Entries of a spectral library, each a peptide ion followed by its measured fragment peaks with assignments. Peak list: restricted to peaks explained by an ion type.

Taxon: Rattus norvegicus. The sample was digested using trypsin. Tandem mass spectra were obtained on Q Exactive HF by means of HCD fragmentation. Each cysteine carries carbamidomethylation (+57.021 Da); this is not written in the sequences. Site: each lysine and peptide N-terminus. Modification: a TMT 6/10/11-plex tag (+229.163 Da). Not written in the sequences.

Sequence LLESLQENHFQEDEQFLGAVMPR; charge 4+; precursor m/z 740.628
101.071 16 Q immonium
102.055 11 E immonium
110.071 8 H immonium
120.081 100 F immonium
175.118 10 y1
230.170 22 intact tag
245.076 8 internal ED
255.145 14 y2-NH3
272.172 10 y2
403.213 11 y3
502.279 16 y4
573.315 14 y5
630.341 99 y6
647.353 7 b9++
672.412 9 b4
743.422 28 y7
784.922 17 b11++
849.446 14 b12++
890.501 13 y8
906.954 29 b13++
971.478 19 b14++
1026.989 8 b15-NH3++
1035.499 31 b15++
Probability correct: 99%

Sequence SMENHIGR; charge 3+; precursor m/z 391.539
102.056 8 E immonium
110.072 100 H immonium
112.087 13 R-NH3 immonium
158.093 12 y1-NH3
175.119 51 y1
215.115 5 y2-NH3
230.171 52 intact tag
232.141 34 y2
241.646 7 y4++
317.202 10 b1
345.226 33 y3
385.867 13 prec-NH3+++
448.240 9 b2
482.285 7 y4
577.286 11 b3
596.323 5 y5
663.338 4 a4
691.332 23 b4
Probability correct: 99%

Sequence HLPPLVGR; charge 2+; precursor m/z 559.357
110.072 48 H immonium
158.093 5 y1-NH3
175.119 32 y1
230.171 100 intact tag
339.238 5 a1
367.229 28 b1
480.315 23 b2
541.345 7 y5
638.400 36 y6
751.490 17 y7
Probability correct: 95%